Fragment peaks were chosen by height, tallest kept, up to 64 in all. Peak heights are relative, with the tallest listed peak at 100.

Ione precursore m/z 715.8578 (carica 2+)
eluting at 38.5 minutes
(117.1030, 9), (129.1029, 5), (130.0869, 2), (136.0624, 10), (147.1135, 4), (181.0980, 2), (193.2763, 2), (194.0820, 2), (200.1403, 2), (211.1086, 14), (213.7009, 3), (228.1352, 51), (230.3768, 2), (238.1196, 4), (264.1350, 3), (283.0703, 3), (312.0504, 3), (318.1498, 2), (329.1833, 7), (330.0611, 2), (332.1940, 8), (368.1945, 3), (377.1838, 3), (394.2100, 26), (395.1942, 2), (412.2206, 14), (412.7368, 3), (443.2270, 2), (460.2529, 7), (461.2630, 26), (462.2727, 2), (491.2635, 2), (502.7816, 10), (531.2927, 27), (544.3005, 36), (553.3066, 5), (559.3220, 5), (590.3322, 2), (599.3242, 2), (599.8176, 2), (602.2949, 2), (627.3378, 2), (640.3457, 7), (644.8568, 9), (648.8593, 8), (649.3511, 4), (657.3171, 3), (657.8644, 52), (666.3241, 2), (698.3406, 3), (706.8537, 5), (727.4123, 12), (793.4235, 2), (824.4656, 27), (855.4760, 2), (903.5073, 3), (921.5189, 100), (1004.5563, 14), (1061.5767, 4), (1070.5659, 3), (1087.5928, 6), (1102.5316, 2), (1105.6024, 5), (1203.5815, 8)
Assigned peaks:
- y9, 921.52
- b2, 228.14
- y8, 824.47
- y9++, 461.26
- y10-H3PO4, 1004.56
- b4-H3PO4, 412.22
- b2-NH3, 211.11
- y7, 727.41
- y10-H3PO4++, 502.78
- y11, 1203.58
- y3, 332.19
- b3, 329.18
- y4, 460.25
- precursor-H2O++, 706.85
- y5, 559.32
- y11-H3PO4++, 553.31
- y11-H3PO4, 1105.60
- y1-H2O, 129.10
- y1, 147.11
- y8++, 412.74
- y12-H2O++, 657.32
- int TT(ph), 283.07
- y11++, 602.29
- y10, 1102.53
- y12++, 666.32
- y4-NH3, 443.23
- a2, 200.14
- int PPPAV, 462.27
- int PPPAVQ, 590.33
- y1-NH3, 130.09
Top candidate: VQTT(ph)PPPAVQGQK
Probability: 99%
Modified residues: phosphorylation on T4
Molecular formula: C59H100N17O22P
Error: +3.1 ppm
Cleavages seen: 10 of 12
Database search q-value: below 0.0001
Precursor neutral mass: 1429.701 Da

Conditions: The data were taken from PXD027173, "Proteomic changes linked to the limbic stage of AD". Species sampled: Homo sapiens. Postmortem brain regions affected in the limbic stage of Alzheimer's disease (Braak III-IV) were compared with control brains by global proteomics, acetylation stoichiometry and phosphoproteomics. The regions are total hippocampus, CA1, entorhinal cortex and perirhinal cortex. Only 7 runs are deposited here, all from Alzheimer's disease tissue, mostly phosphoproteome runs. The sample: material: brain tissue, perirhinal cortex; clinical group: Alzheimer's disease (Braak stage III-IV); extract: Fe(III)-IMAC phosphopeptide enrichment. Proteins were cut into peptides with trypsin. Instrument and fragmentation method: Q Exactive HF, HCD.